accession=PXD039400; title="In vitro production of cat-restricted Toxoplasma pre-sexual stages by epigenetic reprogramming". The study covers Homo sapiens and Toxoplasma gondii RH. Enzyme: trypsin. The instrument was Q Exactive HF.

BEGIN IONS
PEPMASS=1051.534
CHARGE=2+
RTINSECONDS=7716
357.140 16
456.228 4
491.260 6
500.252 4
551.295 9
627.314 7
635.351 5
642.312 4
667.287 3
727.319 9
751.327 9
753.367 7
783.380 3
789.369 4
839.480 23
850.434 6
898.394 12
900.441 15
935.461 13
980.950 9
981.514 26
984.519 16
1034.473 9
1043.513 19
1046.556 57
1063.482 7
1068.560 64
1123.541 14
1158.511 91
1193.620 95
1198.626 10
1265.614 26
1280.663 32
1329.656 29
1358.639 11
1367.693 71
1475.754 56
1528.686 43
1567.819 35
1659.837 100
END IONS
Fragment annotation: {"y5": 551.295, "y11": 1123.541, "y13": 1265.614, "y15": 1475.754, "y17": 1659.837, "b6": 627.314}
Assignment: KGEQPSPIAAGEALSDYAAAR - 90%
Modified residues: none | Calculated monoisotopic mass: 2101.0440 Da | Explained intensity: 22% | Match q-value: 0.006 | Residues whose order the peaks leave open: K1-Q4, P5-S6, P7-I8, G11-D16, Y17-R21